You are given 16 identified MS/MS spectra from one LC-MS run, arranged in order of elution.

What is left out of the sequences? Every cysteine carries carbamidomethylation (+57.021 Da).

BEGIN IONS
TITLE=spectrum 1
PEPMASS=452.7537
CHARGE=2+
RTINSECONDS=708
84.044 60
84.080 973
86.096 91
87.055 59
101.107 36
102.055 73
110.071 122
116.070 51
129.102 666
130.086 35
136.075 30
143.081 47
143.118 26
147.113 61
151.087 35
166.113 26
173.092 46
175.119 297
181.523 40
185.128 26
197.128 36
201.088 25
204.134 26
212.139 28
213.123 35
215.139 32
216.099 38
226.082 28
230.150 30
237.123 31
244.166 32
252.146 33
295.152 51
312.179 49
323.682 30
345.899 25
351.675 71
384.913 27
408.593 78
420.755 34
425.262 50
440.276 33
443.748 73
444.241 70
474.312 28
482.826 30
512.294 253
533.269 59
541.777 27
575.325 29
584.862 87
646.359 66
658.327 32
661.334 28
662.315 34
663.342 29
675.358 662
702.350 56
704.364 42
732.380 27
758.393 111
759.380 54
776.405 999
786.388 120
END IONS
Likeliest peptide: KTYSIHR
Confidence: near certain
Also possible: none close
Modifications: none | Theoretical neutral mass: 903.4926 Da | Precursor mass error: +0.2 ppm | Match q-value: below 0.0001 | Taxon: Toxoplasma gondii
What each peak is:
* 84.080 = imm. K-NH3
* 86.096 = imm. L/I
* 101.107 = a1
* 110.071 = imm. H
* 136.075 = imm. Y
* 175.119 = y1
* 212.139 = b2-H2O
* 213.123 = b2-NH3
* 230.150 = b2
* 295.152 = y2-NH3
* 312.179 = y2
* 425.262 = y3
* 443.748 = prec-H2O^2
* 444.241 = prec-NH3^2
* 512.294 = y4
* 575.325 = b5-H2O
* 658.327 = y5-NH3
* 675.358 = y5
* 758.393 = y6-H2O
* 759.380 = y6-NH3
* 776.405 = y6

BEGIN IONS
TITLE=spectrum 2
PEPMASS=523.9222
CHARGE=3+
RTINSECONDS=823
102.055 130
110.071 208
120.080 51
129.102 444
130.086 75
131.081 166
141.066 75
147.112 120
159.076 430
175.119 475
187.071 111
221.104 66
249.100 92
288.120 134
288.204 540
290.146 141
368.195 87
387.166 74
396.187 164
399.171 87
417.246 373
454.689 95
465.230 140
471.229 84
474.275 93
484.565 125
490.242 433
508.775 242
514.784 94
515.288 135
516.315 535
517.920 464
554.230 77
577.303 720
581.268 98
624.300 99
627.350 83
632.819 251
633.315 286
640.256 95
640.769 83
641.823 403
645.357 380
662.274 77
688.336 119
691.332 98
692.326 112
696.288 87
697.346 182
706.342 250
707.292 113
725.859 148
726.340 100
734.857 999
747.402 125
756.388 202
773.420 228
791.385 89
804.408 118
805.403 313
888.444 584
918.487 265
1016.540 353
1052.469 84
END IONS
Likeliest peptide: TGEEHKDQEVEIR
Confidence: near certain
Also possible: none close
Modifications: none | Theoretical neutral mass: 1568.7431 Da | Precursor mass error: +1.1 ppm | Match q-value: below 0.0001 | Taxon: Toxoplasma gondii
What each peak is:
* 102.055 = imm. E
* 110.071 = imm. H
* 131.081 = a2
* 141.066 = b2-H2O
* 159.076 = b2
* 175.119 = y1
* 187.071 = int(GE)
* 288.120 = b3
* 288.204 = y2
* 399.171 = b7^2
* 417.246 = y3
* 454.689 = b8-NH3^2
* 490.242 = y12^3
* 508.775 = y8^2
* 516.315 = y4
* 517.920 = prec-H2O^3
* 577.303 = y9^2
* 627.350 = y5-H2O
* 632.819 = y10-H2O^2
* 633.315 = y10-NH3^2
* 641.823 = y10^2
* 645.357 = y5
* 697.346 = y11-H2O^2
* 706.342 = y11^2
* 726.340 = y12-NH3^2
* 734.857 = y12^2
* 756.388 = y6-NH3
* 773.420 = y6
* 888.444 = y7
* 1016.540 = y8

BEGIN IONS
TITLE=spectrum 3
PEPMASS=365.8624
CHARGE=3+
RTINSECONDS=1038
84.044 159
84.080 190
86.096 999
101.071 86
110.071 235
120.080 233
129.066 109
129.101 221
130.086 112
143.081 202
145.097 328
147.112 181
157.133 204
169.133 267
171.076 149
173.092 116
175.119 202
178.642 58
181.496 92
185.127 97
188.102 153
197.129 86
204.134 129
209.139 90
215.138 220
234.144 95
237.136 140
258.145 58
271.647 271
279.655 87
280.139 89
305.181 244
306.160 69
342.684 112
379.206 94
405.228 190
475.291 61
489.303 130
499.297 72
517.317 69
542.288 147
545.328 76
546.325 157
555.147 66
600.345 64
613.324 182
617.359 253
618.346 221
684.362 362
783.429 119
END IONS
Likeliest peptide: NTPVAAHVMR
Confidence: near certain
Also possible: none close
Modifications: none | Theoretical neutral mass: 1094.5655 Da | Precursor mass error: -0.1 ppm | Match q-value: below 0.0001 | Taxon: Toxoplasma gondii
What each peak is:
* 110.071 = imm. H
* 175.119 = y1
* 188.102 = a2
* 271.647 = y4^2
* 280.139 = int(AAH)
* 306.160 = y2
* 342.684 = y6^2
* 379.206 = int(VAAH)
* 405.228 = y3
* 542.288 = y4
* 613.324 = y5
* 684.362 = y6
* 783.429 = y7

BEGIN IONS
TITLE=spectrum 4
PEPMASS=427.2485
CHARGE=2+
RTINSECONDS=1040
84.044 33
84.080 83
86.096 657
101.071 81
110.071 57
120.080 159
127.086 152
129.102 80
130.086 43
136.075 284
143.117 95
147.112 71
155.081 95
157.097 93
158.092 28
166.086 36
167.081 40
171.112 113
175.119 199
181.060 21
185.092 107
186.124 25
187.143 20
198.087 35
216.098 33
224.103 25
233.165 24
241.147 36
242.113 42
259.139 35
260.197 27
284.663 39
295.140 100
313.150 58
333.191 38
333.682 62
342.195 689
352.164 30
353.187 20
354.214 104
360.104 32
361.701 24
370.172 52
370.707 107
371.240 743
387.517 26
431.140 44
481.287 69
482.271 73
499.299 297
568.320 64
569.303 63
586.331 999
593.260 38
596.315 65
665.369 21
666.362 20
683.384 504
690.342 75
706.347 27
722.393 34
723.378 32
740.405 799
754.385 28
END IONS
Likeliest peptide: LGPSQPVR
Confidence: near certain
Also possible: none close
Modifications: none | Theoretical neutral mass: 852.4818 Da | Precursor mass error: +0.8 ppm | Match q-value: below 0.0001 | Taxon: Toxoplasma gondii
What each peak is:
* 84.044 = imm. Q-NH3
* 86.096 = imm. L/I
* 101.071 = imm. Q
* 127.086 = int(GP-CO)
* 143.117 = a2
* 155.081 = int(GP)
* 157.097 = int(PS-CO)
* 158.092 = y1-NH3
* 167.081 = int(PS-H2O)
* 171.112 = b2
* 175.119 = y1
* 185.092 = int(PS)
* 198.087 = int(SQ-H2O)
* 216.098 = int(SQ)
* 224.103 = int(GPS-H2O)
* 242.113 = int(GPS)
* 284.663 = y5-H2O^2
* 295.140 = int(PSQ-H2O)
* 313.150 = int(PSQ)
* 333.191 = y6-H2O^2
* 333.682 = y6-NH3^2
* 342.195 = y6^2
* 354.214 = y3-NH3
* 361.701 = y7-H2O^2
* 370.172 = int(GPSQ)
* 370.707 = y7^2
* 371.240 = y3
* 481.287 = y4-H2O
* 482.271 = y4-NH3
* 499.299 = y4
* 568.320 = y5-H2O
* 569.303 = y5-NH3
* 586.331 = y5
* 665.369 = y6-H2O
* 666.362 = y6-NH3
* 683.384 = y6
* 722.393 = y7-H2O
* 723.378 = y7-NH3
* 740.405 = y7

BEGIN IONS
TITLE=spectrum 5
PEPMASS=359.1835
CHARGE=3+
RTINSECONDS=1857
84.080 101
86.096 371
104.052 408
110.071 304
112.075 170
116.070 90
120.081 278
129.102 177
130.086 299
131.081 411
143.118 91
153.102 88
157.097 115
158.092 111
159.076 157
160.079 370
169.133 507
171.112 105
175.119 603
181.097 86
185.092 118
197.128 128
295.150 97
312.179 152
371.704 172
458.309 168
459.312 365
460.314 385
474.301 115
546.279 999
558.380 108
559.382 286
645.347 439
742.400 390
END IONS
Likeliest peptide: MTTPVSFHR
Confidence: near certain
Also possible: none close
Modifications: none | Theoretical neutral mass: 1074.5280 Da | Precursor mass error: +0.6 ppm | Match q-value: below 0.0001 | Taxon: Toxoplasma gondii
What each peak is:
* 104.052 = imm. M
* 110.071 = imm. H
* 120.081 = imm. F
* 158.092 = y1-NH3
* 169.133 = int(PV-CO)
* 175.119 = y1
* 197.128 = int(PV)
* 295.150 = y2-NH3
* 312.179 = y2
* 371.704 = y6^2
* 546.279 = y4
* 645.347 = y5
* 742.400 = y6

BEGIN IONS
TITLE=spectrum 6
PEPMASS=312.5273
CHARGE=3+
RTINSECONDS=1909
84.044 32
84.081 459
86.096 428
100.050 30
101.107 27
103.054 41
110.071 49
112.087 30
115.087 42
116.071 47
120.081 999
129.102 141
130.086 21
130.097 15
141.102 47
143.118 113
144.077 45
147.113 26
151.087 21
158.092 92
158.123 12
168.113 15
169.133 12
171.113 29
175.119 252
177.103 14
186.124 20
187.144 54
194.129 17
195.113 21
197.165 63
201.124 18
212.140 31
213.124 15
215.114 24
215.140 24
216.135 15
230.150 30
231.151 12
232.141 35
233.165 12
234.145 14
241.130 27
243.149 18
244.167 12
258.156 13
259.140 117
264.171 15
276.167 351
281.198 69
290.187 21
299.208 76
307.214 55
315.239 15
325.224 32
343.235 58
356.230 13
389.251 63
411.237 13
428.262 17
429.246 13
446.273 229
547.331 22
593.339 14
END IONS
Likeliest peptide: KTIFGITR
Confidence: near certain
Also possible: none close
Modifications: none | Theoretical neutral mass: 934.5600 Da | Precursor mass error: +0.1 ppm | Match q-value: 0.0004 | Taxon: Toxoplasma gondii
What each peak is:
* 84.081 = imm. K-NH3
* 86.096 = imm. L/I
* 101.107 = a1
* 112.087 = imm. R-NH3
* 120.081 = imm. F
* 143.118 = int(GI-CO)
* 158.092 = y1-NH3
* 171.113 = int(GI)
* 175.119 = y1
* 186.124 = y3-H2O^2
* 187.144 = int(TI-CO)
* 212.140 = b2-H2O
* 213.124 = b2-NH3
* 215.140 = int(TI)
* 230.150 = b2
* 231.151 = b2 isotope
* 258.156 = y2-H2O
* 259.140 = y2-NH3
* 276.167 = y2
* 315.239 = a3
* 325.224 = b3-H2O
* 343.235 = b3
* 389.251 = y3
* 428.262 = y4-H2O
* 429.246 = y4-NH3
* 446.273 = y4
* 593.339 = y5

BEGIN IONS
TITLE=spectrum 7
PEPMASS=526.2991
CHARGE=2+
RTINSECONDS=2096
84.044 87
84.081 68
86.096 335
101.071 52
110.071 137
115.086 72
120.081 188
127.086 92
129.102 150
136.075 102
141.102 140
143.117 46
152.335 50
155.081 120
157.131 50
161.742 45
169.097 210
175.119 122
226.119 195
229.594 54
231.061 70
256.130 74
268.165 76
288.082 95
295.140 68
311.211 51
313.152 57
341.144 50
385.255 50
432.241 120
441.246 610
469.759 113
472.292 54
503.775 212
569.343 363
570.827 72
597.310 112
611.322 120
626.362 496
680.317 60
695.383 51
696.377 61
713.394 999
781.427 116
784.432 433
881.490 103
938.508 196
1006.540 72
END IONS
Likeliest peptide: LGPASGPSPIR
Confidence: near certain
Also possible: none close
Modifications: none | Theoretical neutral mass: 1050.5822 Da | Precursor mass error: +1.4 ppm | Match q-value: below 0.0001 | Taxon: Toxoplasma gondii
What each peak is:
* 86.096 = imm. L/I
* 127.086 = int(GP-CO)
* 141.102 = int(PA-CO)
* 143.117 = a2
* 155.081 = int(GP)
* 169.097 = int(PA)
* 175.119 = y1
* 226.119 = int(GPA)
* 256.130 = int(PAS)
* 268.165 = b3
* 313.152 = int(GPAS)
* 385.255 = y3
* 432.241 = y9-H2O^2
* 441.246 = y9^2
* 469.759 = y10^2
* 472.292 = y4
* 569.343 = y5
* 626.362 = y6
* 695.383 = y7-H2O
* 696.377 = y7-NH3
* 713.394 = y7
* 784.432 = y8
* 881.490 = y9
* 938.508 = y10

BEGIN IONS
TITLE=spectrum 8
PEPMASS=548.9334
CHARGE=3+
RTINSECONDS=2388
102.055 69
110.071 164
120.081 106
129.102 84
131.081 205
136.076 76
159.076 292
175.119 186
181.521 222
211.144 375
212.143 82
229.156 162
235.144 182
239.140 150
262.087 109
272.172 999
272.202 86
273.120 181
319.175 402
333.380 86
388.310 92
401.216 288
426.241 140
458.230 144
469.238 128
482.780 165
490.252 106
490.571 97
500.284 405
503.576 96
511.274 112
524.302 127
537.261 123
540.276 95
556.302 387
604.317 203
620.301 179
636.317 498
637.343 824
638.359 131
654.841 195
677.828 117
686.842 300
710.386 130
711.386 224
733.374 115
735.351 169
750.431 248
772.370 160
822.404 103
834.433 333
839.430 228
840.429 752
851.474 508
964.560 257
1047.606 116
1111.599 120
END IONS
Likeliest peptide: TGNTCM[+15.9949]LTIHVEPR
Confidence: near certain
Also possible: none close
Modifications: oxidation on M6 | Theoretical neutral mass: 1643.7760 Da | Precursor mass error: +1.5 ppm | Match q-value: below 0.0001 | Taxon: Toxoplasma gondii
What each peak is:
* 102.055 = imm. E
* 110.071 = imm. H
* 131.081 = a2
* 159.076 = b2
* 175.119 = y1
* 262.087 = int(TC)
* 272.172 = y2
* 273.120 = b3
* 319.175 = y5^2
* 401.216 = y3
* 426.241 = y7^2
* 458.230 = y11^3
* 482.780 = y8^2
* 500.284 = y4
* 524.302 = y9-CH4SO^2
* 556.302 = y9^2
* 604.317 = y10-CH4SO^2
* 636.317 = y10^2
* 637.343 = y5
* 654.841 = y11-CH4SO^2
* 686.842 = y11^2
* 735.351 = y12-NH3^2
* 750.431 = y6
* 772.370 = y13^2
* 851.474 = y7
* 964.560 = y8
* 1111.599 = y9

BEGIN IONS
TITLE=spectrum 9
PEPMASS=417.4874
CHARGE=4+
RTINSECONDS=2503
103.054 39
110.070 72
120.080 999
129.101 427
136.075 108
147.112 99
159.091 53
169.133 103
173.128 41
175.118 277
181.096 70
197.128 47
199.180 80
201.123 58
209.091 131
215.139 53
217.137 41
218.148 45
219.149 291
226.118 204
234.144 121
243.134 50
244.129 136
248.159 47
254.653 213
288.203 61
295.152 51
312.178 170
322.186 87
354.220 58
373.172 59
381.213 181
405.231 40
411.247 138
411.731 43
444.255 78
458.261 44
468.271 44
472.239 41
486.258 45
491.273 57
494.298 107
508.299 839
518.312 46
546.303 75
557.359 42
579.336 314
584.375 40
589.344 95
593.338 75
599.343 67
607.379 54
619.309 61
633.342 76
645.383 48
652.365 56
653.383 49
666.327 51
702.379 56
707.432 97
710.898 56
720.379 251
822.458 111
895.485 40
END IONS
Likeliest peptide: FVDKELLDKAPVHR
Confidence: near certain
Also possible: none close
Modifications: none | Theoretical neutral mass: 1665.9202 Da | Precursor mass error: +0.2 ppm | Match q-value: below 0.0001 | Taxon: Toxoplasma gondii
What each peak is:
* 110.070 = imm. H
* 120.080 = imm. F
* 169.133 = int(PV-CO)
* 175.118 = y1
* 197.128 = int(PV)
* 215.139 = int(EL-CO)
* 219.149 = a2
* 243.134 = int(EL)
* 244.129 = int(DK)
* 254.653 = y4^2
* 295.152 = y2-NH3
* 312.178 = y2
* 354.220 = y6^2
* 373.172 = int(DKE)
* 411.247 = y3
* 411.731 = y7^2
* 468.271 = y8^2
* 472.239 = b8-NH3^2
* 486.258 = int(DKEL)
* 491.273 = y4-NH3
* 508.299 = y4
* 579.336 = y5
* 589.344 = y10^2
* 619.309 = b5
* 653.383 = y11^2
* 702.379 = y12-NH3^2
* 707.432 = y6
* 710.898 = y12^2
* 822.458 = y7

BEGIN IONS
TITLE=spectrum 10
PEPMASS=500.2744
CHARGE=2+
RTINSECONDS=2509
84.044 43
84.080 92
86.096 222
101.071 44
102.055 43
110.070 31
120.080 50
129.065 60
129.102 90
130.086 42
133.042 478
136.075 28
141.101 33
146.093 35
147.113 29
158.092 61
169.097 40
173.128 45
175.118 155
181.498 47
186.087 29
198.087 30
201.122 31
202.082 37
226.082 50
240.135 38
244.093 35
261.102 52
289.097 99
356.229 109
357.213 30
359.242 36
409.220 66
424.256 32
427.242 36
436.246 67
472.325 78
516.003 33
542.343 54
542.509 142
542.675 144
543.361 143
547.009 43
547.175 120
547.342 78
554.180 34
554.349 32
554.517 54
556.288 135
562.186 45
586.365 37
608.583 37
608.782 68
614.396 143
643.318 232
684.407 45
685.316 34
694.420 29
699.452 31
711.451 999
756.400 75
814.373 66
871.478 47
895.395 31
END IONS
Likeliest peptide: GACPAALALR
Confidence: near certain
Also possible: none close
Modifications: only the fixed ones | Theoretical neutral mass: 998.5331 Da | Precursor mass error: +1.1 ppm | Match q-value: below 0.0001 | Taxon: Toxoplasma gondii
What each peak is:
* 86.096 = imm. L/I
* 101.071 = a2
* 129.065 = b2
* 133.042 = imm. C(cam)
* 141.101 = int(PA-CO)
* 158.092 = y1-NH3
* 169.097 = int(PA)
* 175.118 = y1
* 240.135 = int(PAA)
* 261.102 = a3
* 289.097 = b3
* 356.229 = y7^2
* 359.242 = y3
* 424.256 = int(PAALA)
* 436.246 = y8^2
* 472.325 = y4
* 543.361 = y5
* 614.396 = y6
* 694.420 = y7-NH3
* 711.451 = y7
* 871.478 = y8
Probably mixed in: ENISFYAR/2 at m/z 500.25, with b2 244.093, y3 409.220, y4 556.288, y5 643.318, y6 756.400

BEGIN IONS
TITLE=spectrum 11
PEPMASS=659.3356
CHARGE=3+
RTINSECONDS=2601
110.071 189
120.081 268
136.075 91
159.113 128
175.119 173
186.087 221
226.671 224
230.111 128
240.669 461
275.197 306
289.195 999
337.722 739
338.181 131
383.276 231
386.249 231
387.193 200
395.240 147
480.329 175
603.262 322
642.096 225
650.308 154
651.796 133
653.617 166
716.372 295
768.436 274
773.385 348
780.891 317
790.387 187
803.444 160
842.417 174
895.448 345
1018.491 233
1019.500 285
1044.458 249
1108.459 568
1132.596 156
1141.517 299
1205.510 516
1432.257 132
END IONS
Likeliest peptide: IRLPPPPPPEM[+15.9949]SESEGAR
Confidence: very likely
Also possible: none close
Modifications: oxidation on M11 | Theoretical neutral mass: 1974.9833 Da | Precursor mass error: +0.8 ppm | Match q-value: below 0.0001 | Taxon: Toxoplasma gondii
What each peak is:
* 175.119 = y1
* 240.669 = b4^2
* 289.195 = b5^2
* 337.722 = b6^2
* 383.276 = b3
* 386.249 = b7^2
* 480.329 = b4
* 603.262 = y11^2
* 1044.458 = y10-CH4SO
* 1108.459 = y10
* 1141.517 = y11-CH4SO
* 1205.510 = y11

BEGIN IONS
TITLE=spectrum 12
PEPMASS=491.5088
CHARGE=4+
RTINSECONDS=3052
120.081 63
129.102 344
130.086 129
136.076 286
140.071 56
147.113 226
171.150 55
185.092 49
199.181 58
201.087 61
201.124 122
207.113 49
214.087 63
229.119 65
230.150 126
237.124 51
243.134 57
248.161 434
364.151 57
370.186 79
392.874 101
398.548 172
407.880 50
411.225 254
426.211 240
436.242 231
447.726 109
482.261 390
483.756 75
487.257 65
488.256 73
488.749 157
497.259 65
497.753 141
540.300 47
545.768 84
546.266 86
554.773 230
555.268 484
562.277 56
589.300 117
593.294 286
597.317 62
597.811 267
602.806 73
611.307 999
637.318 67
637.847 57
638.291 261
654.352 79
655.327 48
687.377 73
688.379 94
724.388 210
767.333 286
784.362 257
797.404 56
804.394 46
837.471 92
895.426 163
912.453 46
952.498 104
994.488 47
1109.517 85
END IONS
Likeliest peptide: QTGRPDEKVDLIEAYTK
Confidence: near certain
Also possible: none close
Modifications: none | Theoretical neutral mass: 1962.0058 Da | Precursor mass error: +0.1 ppm | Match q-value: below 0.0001 | Taxon: Toxoplasma gondii
What each peak is:
* 129.102 = y1-H2O
* 130.086 = y1-NH3
* 136.076 = imm. Y
* 147.113 = y1
* 201.087 = int(EA)
* 201.124 = int(DL-CO)
* 229.119 = int(DL)
* 230.150 = y2-H2O
* 243.134 = int(IE)
* 248.161 = y2
* 364.151 = int(EAY)
* 411.225 = y3
* 426.211 = b4-NH3
* 447.726 = b8-H2O^2
* 482.261 = y4
* 487.257 = prec-NH3^4
* 497.259 = b9-H2O^2
* 497.753 = b9-NH3^2
* 554.773 = b10-H2O^2
* 555.268 = b10-NH3^2
* 593.294 = y5-H2O
* 611.307 = y5
* 638.291 = b6-NH3
* 724.388 = y6
* 767.333 = b7-NH3
* 784.362 = b7
* 837.471 = y7
* 895.426 = b8-NH3
* 912.453 = b8
* 952.498 = y8
* 994.488 = b9-NH3
* 1109.517 = b10-NH3

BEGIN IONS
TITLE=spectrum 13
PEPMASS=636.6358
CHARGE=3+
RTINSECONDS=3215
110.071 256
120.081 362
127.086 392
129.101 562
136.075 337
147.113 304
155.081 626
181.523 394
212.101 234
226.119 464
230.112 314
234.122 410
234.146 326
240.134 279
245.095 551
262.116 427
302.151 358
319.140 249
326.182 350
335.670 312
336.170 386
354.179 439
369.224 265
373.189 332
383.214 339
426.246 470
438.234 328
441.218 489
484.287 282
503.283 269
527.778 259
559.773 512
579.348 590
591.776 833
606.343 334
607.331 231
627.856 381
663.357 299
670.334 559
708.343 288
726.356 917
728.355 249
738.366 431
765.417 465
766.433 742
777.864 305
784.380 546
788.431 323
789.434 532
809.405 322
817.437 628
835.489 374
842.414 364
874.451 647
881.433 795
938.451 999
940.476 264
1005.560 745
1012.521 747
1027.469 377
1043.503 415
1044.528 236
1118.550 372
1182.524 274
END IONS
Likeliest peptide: GPAGAPFGAPM[+15.9949]GPGGPM[+15.9949]GPPR
Confidence: near certain
Also possible: none close
Modifications: oxidation on M11 and oxidation on M17 | Theoretical neutral mass: 1906.8818 Da | Precursor mass error: +2.0 ppm | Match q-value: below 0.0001 | Taxon: Toxoplasma gondii
What each peak is:
* 120.081 = imm. F
* 127.086 = a2
* 155.081 = b2
* 212.101 = int(GPG)
* 226.119 = b3
* 302.151 = int(PFG)
* 326.182 = a5
* 335.670 = y6^2
* 336.170 = b5-H2O
* 354.179 = b5
* 369.224 = y3
* 373.189 = int(GAPF)
* 426.246 = y4
* 441.218 = y9^2
* 559.773 = y12-CH4SO^2
* 591.776 = y12^2
* 663.357 = y7-CH4SO
* 670.334 = y6
* 708.343 = b9-H2O
* 726.356 = b9
* 777.864 = y16^2
* 784.380 = y8
* 817.437 = y9-CH4SO
* 874.451 = y10-CH4SO
* 881.433 = y9
* 938.451 = y10
* 1027.469 = b12
* 1182.524 = y12

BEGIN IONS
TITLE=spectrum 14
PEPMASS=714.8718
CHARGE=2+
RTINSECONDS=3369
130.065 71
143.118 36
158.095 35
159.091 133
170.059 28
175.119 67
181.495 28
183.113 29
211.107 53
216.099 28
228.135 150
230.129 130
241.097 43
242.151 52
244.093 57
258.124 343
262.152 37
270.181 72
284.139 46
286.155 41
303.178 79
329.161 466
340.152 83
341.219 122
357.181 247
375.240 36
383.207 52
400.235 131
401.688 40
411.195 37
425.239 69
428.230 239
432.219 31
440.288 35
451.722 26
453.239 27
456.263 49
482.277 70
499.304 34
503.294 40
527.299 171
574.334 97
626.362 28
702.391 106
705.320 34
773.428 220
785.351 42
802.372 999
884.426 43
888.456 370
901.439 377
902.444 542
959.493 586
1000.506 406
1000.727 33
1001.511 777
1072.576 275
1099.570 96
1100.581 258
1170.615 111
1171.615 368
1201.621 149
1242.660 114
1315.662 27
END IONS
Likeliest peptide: LNELADAQAQLSR
Confidence: very likely
Also possible: none close
Modifications: none | Theoretical neutral mass: 1427.7369 Da | Precursor mass error: -5.5 ppm | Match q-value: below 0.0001 | Taxon: Toxoplasma gondii
What each peak is:
* 158.095 = y1-NH3
* 175.119 = y1
* 211.107 = b2-NH3
* 228.135 = b2
* 262.152 = y2
* 340.152 = b3-NH3
* 357.181 = b3
* 375.240 = y3
* 453.239 = b4-NH3
* 503.294 = y4
* 574.334 = y5
* 702.391 = y6
* 773.428 = y7
* 888.456 = y8
* 959.493 = y9
* 1072.576 = y10
* 1201.621 = y11
* 1315.662 = y12

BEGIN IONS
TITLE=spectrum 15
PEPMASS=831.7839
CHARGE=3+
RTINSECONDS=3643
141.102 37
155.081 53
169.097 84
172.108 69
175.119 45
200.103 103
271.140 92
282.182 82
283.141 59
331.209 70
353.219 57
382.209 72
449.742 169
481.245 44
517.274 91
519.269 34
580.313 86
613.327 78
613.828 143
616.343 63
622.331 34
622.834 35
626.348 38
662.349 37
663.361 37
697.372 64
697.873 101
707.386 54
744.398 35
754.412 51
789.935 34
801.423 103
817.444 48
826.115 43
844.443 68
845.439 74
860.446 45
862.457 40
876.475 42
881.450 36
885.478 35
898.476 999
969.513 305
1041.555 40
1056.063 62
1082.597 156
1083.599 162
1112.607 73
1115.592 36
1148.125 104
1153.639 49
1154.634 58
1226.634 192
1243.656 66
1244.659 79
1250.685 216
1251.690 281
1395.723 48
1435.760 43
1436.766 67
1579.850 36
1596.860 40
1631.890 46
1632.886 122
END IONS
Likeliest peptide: QAALNVQHPVGQPALAPGQVGEGVR
Confidence: near certain
Also possible: none close
Modifications: none | Theoretical neutral mass: 2492.3248 Da | Precursor mass error: +2.0 ppm | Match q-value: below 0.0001 | Taxon: Toxoplasma gondii
What each peak is:
* 141.102 = int(PA-CO)
* 155.081 = int(PG)
* 169.097 = int(PA)
* 172.108 = a2
* 175.119 = y1
* 200.103 = b2
* 271.140 = b3
* 282.182 = int(PAL)
* 283.141 = int(GQP)
* 331.209 = y3
* 353.219 = int(PALA)
* 382.209 = int(PVGQ)
* 449.742 = y9^2
* 481.245 = b5-NH3
* 517.274 = y5
* 580.313 = b6-NH3
* 613.327 = b12-H2O^2
* 616.343 = y6
* 622.331 = b12^2
* 622.834 = b12^2 isotope
* 662.349 = b13-NH3^2
* 697.372 = b14-H2O^2
* 697.873 = b14-H2O^2 isotope
* 707.386 = b7-H2O
* 744.398 = y7
* 754.412 = b15-NH3^2
* 801.423 = y8
* 826.115 = prec-NH3^3
* 844.443 = b8-H2O
* 862.457 = b8
* 881.450 = y9-NH3
* 898.476 = y9
* 969.513 = y10
* 1041.555 = b10-NH3
* 1082.597 = y11
* 1083.599 = y11 isotope
* 1115.592 = b11
* 1153.639 = y12
* 1154.634 = y12 isotope
* 1226.634 = b12-NH3
* 1243.656 = b12
* 1244.659 = b12 isotope
* 1250.685 = y13
* 1251.690 = y13 isotope
* 1435.760 = y15
* 1436.766 = y15 isotope
* 1631.890 = y17

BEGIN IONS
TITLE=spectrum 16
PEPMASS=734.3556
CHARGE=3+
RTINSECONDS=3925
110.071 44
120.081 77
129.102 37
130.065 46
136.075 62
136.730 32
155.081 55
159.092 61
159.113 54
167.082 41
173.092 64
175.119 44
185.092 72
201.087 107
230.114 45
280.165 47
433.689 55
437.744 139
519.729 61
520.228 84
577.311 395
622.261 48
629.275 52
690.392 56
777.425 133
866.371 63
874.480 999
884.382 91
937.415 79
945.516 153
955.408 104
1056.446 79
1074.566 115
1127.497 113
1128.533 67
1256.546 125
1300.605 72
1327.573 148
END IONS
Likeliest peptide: EEDARGPEATAEAPSLPGFTR
Confidence: near certain
Also possible: none close
Modifications: none | Theoretical neutral mass: 2200.0396 Da | Precursor mass error: +2.4 ppm | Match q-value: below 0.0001 | Taxon: Toxoplasma gondii
What each peak is:
* 120.081 = imm. F
* 155.081 = int(GP)
* 167.082 = int(PS-H2O)
* 173.092 = int(AT)
* 175.119 = y1
* 185.092 = int(PS)
* 201.087 = int(EA)
* 433.689 = b8-H2O^2
* 437.744 = y8^2
* 519.729 = b10-H2O^2
* 520.228 = b10-NH3^2
* 577.311 = y5
* 690.392 = y6
* 777.425 = y7
* 866.371 = b8-H2O
* 874.480 = y8
* 884.382 = b8
* 937.415 = b9-H2O
* 945.516 = y9
* 955.408 = b9
* 1056.446 = b10
* 1074.566 = y10
* 1127.497 = b11
* 1256.546 = b12
* 1327.573 = b13

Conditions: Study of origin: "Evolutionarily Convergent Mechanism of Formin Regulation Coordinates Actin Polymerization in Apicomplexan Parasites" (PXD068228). Source organism: Toxoplasma gondii ME49. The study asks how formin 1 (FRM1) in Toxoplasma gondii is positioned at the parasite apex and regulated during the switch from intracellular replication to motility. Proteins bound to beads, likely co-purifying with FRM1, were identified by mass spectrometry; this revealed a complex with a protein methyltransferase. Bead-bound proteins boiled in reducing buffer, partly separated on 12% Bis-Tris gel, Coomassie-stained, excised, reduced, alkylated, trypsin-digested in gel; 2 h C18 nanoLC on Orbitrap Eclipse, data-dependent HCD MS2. The digestion used trypsin. Spectra were acquired on Orbitrap Eclipse.